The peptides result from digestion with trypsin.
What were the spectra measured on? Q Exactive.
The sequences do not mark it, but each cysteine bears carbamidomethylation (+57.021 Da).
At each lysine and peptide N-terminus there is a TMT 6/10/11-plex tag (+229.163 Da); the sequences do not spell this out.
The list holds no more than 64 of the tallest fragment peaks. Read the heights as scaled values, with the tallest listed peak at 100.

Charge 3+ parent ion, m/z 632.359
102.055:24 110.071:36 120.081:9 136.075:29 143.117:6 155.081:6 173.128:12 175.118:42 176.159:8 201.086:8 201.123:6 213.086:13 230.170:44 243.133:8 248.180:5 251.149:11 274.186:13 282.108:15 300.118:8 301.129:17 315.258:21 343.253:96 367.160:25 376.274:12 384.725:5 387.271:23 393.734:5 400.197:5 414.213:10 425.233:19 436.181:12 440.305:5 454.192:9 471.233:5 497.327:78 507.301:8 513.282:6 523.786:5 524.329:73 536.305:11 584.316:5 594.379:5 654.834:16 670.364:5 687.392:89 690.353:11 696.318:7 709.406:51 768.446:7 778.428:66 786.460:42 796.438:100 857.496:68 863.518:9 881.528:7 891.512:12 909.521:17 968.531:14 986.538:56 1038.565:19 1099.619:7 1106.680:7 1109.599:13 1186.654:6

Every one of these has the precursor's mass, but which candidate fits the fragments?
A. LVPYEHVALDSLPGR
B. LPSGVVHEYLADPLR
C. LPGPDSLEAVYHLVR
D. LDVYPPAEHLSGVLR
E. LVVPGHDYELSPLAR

Option C.

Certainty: 99%
Ion assignments:
mz,ion
796.438,b6
343.253,b1
687.392,y5
497.327,b3
524.329,y4
857.496,y7
778.428,b6-H2O
986.538,y8
709.406,b5
230.170,intact tag
175.118,y1
786.460,y6
110.071,Imm-H
136.075,Imm-Y
367.160,PGPD internal
102.055,Imm-E
387.271,y3
315.258,a1
1038.565,b8
909.521,b7
301.129,YH internal
282.108,PDS-H2O internal
968.531,y8-H2O
213.086,PD internal
274.186,y2
1109.599,b9
173.128,SL-CO internal
891.512,b7-H2O
251.149,HL internal
414.213,YHL internal
454.192,PGPDS internal
243.133,LE internal
201.086,EA internal
300.118,PDS internal
507.301,y4-NH3
881.528,a7
768.446,a6
1099.619,y9
513.282,VYHL internal
155.081,PG internal
1186.654,y10
201.123,SL internal
400.197,VYH internal
393.734,y6 2+
440.305,b2
670.364,y5-NH3
471.233,AVYH internal
594.379,b4